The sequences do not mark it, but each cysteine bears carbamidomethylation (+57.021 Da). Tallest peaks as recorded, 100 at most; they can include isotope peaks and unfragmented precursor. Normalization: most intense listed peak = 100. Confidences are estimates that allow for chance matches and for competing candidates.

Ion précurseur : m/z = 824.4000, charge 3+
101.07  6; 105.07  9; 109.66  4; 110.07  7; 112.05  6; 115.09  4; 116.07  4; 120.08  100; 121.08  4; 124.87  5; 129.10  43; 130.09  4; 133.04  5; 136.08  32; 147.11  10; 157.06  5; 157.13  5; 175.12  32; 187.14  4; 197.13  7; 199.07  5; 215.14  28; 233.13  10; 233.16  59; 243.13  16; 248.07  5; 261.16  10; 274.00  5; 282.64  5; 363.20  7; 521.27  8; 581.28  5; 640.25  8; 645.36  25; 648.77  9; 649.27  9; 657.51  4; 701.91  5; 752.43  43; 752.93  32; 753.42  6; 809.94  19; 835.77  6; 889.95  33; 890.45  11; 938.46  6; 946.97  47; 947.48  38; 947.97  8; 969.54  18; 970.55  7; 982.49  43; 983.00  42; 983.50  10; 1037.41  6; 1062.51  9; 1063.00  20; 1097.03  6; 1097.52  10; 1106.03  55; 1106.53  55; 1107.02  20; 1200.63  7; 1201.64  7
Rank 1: LFSCANCDTILTNRSELISTR - 90%
Elemental formula: C102H171N31O36S2
Precursor error: -6.6 ppm
From protein: Protein yippee-like 5 (YPEL5, P62699)
Taxon: Homo sapiens
Measured neutral mass: 2470.178 Da
Order not fixed by the main ion series: L1-F2, L11-I18, S19-T20
Peaks accounted for:
120.08  immonium F
121.08  immonium F+i
133.04  immonium C(cam)
175.12  y1
187.14  TI-CO internal
197.13  TI-H2O internal
215.14  TI internal
233.16  a2
243.13  EL internal
248.07  SC internal
261.16  b2
363.20  y3
645.36  y11(2+)
701.91  y12(2+)
752.43  y13(2+)
752.93  y13(2+)+i
809.94  y14(2+)
889.95  y15(2+)
890.45  y15(2+)+i
938.46  y16-NH3(2+)
946.97  y16(2+)
947.48  y16(2+)+i
982.49  y17(2+)
983.00  y17(2+)+i
983.50  y17(2+)+2i
1062.51  y18(2+)
1097.03  y19-H2O(2+)
1097.52  y19-NH3(2+)
1106.03  y19(2+)
1106.53  y19(2+)+i
1107.02  y19(2+)+2i

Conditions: The sample is from Homo sapiens. Sample details: material: primary fibroblasts; treatment: untreated control; extract: nuclear protein fraction; method: LC-MS/MS Q Exactive, data-dependent, label-free. The digestion used trypsin. Fragmentation by HCD.